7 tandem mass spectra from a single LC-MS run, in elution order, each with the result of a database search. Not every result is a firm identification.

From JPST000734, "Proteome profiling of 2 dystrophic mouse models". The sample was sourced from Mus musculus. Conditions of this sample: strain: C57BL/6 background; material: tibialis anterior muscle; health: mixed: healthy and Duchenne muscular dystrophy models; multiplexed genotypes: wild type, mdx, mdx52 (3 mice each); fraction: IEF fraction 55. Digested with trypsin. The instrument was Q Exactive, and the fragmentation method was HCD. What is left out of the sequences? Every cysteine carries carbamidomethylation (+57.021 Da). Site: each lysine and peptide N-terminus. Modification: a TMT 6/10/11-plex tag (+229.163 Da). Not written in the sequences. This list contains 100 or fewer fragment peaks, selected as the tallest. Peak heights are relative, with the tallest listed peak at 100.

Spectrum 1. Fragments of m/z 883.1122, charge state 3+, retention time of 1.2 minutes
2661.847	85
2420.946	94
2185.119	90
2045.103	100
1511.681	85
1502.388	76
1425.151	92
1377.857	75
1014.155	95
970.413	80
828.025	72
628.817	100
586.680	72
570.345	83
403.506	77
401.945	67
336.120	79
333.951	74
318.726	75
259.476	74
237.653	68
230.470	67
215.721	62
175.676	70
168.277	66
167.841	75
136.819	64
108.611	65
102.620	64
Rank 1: no confident match

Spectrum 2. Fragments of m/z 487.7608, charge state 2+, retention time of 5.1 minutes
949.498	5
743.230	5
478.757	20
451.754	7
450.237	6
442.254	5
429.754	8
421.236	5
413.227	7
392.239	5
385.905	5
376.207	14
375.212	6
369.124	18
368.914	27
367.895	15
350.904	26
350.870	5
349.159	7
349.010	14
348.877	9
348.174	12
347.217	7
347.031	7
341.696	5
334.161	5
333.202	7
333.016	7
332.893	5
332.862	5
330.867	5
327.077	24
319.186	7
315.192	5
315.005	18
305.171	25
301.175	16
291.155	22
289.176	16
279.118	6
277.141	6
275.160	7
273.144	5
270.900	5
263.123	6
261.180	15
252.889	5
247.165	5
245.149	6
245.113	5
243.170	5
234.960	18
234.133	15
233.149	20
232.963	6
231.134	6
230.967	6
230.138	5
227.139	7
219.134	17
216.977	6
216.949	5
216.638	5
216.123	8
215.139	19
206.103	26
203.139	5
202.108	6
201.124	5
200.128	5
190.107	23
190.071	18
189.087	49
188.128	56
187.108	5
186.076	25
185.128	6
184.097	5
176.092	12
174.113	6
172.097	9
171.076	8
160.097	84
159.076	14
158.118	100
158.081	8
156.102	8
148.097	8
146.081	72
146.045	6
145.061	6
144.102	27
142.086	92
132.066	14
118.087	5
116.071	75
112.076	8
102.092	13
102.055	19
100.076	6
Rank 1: unassigned

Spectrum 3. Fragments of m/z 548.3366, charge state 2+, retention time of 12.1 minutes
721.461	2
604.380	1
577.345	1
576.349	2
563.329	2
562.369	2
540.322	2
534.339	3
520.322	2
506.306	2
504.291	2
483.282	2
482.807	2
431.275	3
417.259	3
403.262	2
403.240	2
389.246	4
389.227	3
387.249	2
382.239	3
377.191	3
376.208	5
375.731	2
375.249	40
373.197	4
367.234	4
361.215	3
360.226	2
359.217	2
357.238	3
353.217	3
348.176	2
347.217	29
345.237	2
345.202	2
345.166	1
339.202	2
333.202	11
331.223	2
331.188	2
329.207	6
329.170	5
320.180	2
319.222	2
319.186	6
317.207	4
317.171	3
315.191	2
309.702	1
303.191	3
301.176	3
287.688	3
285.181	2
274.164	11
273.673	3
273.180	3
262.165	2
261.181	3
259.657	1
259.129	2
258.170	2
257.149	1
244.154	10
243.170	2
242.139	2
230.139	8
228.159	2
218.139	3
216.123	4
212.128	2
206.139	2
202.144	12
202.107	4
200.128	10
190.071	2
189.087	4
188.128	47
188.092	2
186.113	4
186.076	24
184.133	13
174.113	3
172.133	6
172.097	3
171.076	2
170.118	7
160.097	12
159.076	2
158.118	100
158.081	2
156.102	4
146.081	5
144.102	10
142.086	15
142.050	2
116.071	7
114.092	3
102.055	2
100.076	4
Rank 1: not identified

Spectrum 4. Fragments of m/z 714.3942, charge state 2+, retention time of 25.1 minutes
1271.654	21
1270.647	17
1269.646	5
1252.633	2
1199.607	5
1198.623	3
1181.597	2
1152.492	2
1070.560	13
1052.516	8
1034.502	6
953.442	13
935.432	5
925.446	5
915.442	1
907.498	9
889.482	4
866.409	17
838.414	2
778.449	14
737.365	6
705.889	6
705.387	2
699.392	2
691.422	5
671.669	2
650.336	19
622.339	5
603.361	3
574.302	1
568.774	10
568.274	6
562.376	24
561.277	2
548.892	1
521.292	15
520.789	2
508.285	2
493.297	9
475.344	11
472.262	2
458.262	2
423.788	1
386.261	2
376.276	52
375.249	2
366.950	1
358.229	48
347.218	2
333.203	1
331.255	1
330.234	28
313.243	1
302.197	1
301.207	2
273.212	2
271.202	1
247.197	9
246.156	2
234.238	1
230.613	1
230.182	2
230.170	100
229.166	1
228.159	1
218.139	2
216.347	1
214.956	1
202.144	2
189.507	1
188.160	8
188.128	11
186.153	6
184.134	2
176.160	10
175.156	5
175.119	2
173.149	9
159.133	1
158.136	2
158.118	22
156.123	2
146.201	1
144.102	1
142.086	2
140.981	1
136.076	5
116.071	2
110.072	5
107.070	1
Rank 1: QYESESVK, secure
Modified residues: only the fixed ones
Calculated mass: 1426.7710 Da
Matched intensity: 64%
Bonds covered: 7 of 7
Peak assignments: [(136.08, "imm Y"), (230.17, "tag ion"), (330.23, "a1"), (358.23, "b1"), (376.28, "y1"), (475.34, "y2"), (493.30, "a2"), (521.29, "b2"), (562.38, "y3"), (622.34, "a3"), (650.34, "b3"), (691.42, "y4"), (705.39, "parent-H2O++"), (737.37, "b4"), (778.45, "y5"), (838.41, "a5"), (866.41, "b5"), (889.48, "y6-H2O"), (907.50, "y6"), (925.45, "a6"), (935.43, "b6-H2O"), (953.44, "b6"), (1034.50, "b7-H2O"), (1052.52, "b7"), (1070.56, "y7")]

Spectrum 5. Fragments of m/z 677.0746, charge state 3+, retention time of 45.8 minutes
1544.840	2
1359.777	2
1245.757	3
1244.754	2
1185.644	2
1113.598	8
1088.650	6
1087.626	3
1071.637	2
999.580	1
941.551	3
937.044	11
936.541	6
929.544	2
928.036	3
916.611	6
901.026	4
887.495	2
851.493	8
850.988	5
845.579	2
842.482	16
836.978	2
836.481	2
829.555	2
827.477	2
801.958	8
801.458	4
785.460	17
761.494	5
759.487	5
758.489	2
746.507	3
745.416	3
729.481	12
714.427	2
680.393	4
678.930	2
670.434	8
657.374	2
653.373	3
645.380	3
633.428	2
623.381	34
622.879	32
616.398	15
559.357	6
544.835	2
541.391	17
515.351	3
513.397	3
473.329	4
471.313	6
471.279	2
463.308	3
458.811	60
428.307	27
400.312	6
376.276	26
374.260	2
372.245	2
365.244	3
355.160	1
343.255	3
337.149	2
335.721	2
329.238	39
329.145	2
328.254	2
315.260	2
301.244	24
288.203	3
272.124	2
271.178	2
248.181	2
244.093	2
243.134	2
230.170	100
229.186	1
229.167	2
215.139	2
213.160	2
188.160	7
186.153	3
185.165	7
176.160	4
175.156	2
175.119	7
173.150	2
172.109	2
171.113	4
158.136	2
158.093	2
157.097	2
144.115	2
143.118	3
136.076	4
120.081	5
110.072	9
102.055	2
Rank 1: VVIEDGVGDAVLTRK, secure
Modified residues: only the fixed ones
Calculated mass: 2028.1985 Da
Matched intensity: 76%
Bonds covered: 12 of 14
Peak assignments: [(102.06, "imm E"), (143.12, "internal-AV-CO"), (157.10, "internal-GV"), (171.11, "internal-AV"), (185.17, "internal-VI-CO"), (213.16, "internal-VI"), (215.14, "internal-LT"), (230.17, "tag ion"), (243.13, "internal-IE"), (244.09, "internal-GDA"), (272.12, "internal-DGV"), (301.24, "a1"), (329.15, "internal-DGVG"), (329.24, "b1"), (365.24, "y4-NH3++"), (376.28, "y1"), (400.31, "a2"), (428.31, "b2"), (458.81, "y6++"), (513.40, "a3"), (515.35, "y2-NH3"), (541.39, "b3"), (544.84, "y8++"), (616.40, "y3-NH3"), (622.88, "y10++"), (623.38, "y10++ iso1"), (633.43, "y3"), (670.43, "b4"), (680.39, "y11++"), (729.48, "y4-NH3"), (746.51, "y4"), (785.46, "b5"), (801.46, "y13++"), (801.96, "y13++ iso1"), (827.48, "b14++"), (842.48, "b6"), (845.58, "y5"), (850.99, "y14++"), (851.49, "y14++ iso1"), (916.61, "y6"), (941.55, "b7"), (1071.64, "y8-NH3"), (1113.60, "b9"), (1244.75, "y10"), (1245.76, "y10 iso1"), (1359.78, "y11")]

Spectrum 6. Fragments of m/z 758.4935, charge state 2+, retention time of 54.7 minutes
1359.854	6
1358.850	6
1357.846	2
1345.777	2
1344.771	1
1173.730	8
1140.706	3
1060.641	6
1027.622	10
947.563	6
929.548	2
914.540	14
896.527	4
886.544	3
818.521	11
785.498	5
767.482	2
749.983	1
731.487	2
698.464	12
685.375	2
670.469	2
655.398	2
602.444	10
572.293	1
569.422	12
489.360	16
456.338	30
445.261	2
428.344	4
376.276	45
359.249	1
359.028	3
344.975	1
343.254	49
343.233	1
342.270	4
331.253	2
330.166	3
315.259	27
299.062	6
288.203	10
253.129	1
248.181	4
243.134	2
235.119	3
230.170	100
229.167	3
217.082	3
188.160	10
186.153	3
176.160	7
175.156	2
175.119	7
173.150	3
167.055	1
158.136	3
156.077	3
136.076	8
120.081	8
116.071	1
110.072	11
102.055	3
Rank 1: IILESELIK, secure
Modified residues: only the fixed ones
Calculated mass: 1514.9689 Da
Matched intensity: 75%
Bonds covered: 8 of 8
Peak assignments: [(102.06, "imm E"), (217.08, "internal-ES"), (230.17, "tag ion"), (243.13, "internal-LE"), (315.26, "a1"), (330.17, "internal-LES"), (343.25, "b1"), (359.25, "y1-NH3"), (376.28, "y1"), (428.34, "a2"), (456.34, "b2"), (489.36, "y2"), (569.42, "b3"), (602.44, "y3"), (670.47, "a4"), (698.46, "b4"), (731.49, "y4"), (749.98, "parent-NH3++"), (767.48, "b5-H2O"), (785.50, "b5"), (818.52, "y5"), (886.54, "a6"), (896.53, "b6-H2O"), (914.54, "b6"), (929.55, "y6-H2O"), (947.56, "y6"), (1027.62, "b7"), (1060.64, "y7"), (1140.71, "b8"), (1173.73, "y8")]

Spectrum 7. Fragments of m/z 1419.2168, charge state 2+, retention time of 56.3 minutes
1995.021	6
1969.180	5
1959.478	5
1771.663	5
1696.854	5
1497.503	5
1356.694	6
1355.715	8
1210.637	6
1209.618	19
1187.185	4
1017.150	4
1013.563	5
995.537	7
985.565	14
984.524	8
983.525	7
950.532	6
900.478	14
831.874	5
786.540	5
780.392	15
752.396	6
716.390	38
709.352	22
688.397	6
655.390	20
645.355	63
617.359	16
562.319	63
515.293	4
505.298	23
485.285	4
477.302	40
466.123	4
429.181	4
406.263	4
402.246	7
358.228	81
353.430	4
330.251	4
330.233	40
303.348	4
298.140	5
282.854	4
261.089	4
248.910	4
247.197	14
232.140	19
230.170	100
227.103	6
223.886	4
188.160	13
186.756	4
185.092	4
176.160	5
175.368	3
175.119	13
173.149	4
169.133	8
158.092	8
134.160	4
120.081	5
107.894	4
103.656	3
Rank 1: QFGM(ox)APSIGPVSFPEAQEGLM(ox)GIGR, probable
Modified residues: oxidation on M4 and oxidation on M21
Calculated mass: 2836.4091 Da
Matched intensity: 74%
Bonds covered: 8 of 24
Peak assignments: [(120.08, "imm F"), (158.09, "y1-NH3"), (175.12, "y1"), (230.17, "tag ion"), (232.14, "y2"), (298.14, "internal-PEA"), (330.23, "a1"), (358.23, "b1"), (402.25, "y4"), (477.30, "a2"), (485.29, "y5-CH4SO"), (505.30, "b2"), (562.32, "b3"), (645.36, "b4-CH4SO"), (655.39, "y7-CH4SO"), (709.35, "b4"), (716.39, "b5-CH4SO"), (752.40, "a5"), (780.39, "b5"), (900.48, "b7-CH4SO"), (983.53, "y10-CH4SO"), (984.52, "y10-CH4SO iso1"), (1013.56, "b8-CH4SO"), (1209.62, "y12-CH4SO"), (1356.69, "y13-CH4SO")]